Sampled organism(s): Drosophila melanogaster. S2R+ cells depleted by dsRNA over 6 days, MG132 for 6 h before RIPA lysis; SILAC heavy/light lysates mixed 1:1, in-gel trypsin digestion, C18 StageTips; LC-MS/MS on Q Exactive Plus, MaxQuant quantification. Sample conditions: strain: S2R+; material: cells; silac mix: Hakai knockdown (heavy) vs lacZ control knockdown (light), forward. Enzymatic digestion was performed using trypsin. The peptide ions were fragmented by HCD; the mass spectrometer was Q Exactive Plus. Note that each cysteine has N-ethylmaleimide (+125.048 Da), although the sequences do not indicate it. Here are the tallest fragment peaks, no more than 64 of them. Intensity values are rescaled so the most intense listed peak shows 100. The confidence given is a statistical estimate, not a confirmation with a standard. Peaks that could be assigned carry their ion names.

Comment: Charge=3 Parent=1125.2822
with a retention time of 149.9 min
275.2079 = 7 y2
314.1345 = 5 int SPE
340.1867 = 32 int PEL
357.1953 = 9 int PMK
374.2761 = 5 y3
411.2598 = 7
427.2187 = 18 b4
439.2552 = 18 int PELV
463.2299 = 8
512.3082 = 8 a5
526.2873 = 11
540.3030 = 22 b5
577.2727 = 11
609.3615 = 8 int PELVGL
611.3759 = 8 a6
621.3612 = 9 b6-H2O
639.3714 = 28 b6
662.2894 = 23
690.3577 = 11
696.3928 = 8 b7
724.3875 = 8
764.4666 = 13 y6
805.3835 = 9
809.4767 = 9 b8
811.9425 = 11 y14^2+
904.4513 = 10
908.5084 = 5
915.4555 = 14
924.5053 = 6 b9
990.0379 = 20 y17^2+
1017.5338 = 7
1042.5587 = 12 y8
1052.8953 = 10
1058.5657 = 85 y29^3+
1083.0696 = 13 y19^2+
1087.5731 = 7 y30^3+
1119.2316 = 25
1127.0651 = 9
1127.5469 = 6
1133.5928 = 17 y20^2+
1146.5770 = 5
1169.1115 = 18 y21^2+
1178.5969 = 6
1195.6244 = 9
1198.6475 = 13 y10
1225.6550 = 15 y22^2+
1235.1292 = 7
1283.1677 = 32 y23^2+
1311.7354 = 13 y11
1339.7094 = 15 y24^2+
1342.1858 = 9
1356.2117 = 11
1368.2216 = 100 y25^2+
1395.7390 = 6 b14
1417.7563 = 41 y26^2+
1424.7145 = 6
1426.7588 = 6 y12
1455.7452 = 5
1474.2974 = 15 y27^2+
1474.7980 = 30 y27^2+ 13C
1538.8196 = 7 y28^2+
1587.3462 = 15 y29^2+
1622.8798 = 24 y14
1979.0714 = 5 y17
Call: LSPELVGLDLATGEPMKPVDLGVYDNYIVKK [fairly confident]
PTMs: none
Elemental formula: C154H249N35O47S
Monoisotopic mass: 3372.7891 Da
Mass error: +10.6 ppm
Intensity explained: 76%
Residues the ladder does not order: G13-E14, P15-K17, P18-V19, G22-V23, Y24-D25, N26-I28